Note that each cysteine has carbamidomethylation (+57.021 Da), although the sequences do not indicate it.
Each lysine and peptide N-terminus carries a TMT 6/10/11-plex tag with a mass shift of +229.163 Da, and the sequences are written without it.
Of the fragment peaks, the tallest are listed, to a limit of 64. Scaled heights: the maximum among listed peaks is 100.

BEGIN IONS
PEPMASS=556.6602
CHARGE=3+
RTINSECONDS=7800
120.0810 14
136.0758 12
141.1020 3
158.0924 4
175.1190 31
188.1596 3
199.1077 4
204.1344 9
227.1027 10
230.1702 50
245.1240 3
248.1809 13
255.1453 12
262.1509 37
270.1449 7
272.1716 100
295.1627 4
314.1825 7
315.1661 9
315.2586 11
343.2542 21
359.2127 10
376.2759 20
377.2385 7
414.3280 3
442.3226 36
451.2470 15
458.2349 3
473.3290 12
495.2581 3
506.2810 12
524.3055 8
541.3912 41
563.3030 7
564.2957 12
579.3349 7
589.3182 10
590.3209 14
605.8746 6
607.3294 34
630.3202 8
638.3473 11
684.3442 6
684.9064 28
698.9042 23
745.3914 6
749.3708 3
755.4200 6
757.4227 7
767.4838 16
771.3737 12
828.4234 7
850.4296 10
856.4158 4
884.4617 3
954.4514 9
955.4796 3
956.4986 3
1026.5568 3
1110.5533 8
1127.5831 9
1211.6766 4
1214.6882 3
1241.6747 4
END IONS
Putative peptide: LVVPELSSRGEPR
Probability correct: 0.99
Formula: C70[13C]4H127N20[15N]O22; Monoisotopic mass: 1666.9569 Da; Bond coverage: 7 of 12; Protein: Coiled-coil domain-containing protein 22 (CCDC22, O60826); Residues: 169-181; Taxon: Homo sapiens; Precursor neutral mass: 1666.959 Da; Residues whose order the peaks leave open: P4-E5, L6-R9, G10-E11
Peak annotations:
y1-NH3: 158.0924
y1: 175.1190
PE-CO internal: 199.1077
PE internal: 227.1027
whole tag: 230.1702
y2-NH3: 255.1453
y2: 272.1716
a1: 315.2586
b1: 343.2542
a2: 414.3280
b2: 442.3226
y8²⁺: 451.2470
y4: 458.2349
b3: 541.3912
y10²⁺: 564.2957
b9²⁺: 605.8746
y6-NH3: 684.3442
b11²⁺: 698.9042
b5: 767.4838
y7-NH3: 771.3737
y8-NH3: 884.4617
y10-NH3: 1110.5533
y10: 1127.5831

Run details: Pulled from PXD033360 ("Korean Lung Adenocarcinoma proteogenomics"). Sample species: Homo sapiens. Experimental condition: material: lung tissue; clinical group: never-smoker lung adenocarcinoma without EGFR or ALK alteration; extract: tryptic peptides, high-pH reversed-phase fraction, global proteome; fraction: 9. The enzyme used for digestion was trypsin. MS/MS on Q Exactive, fragmentation by HCD.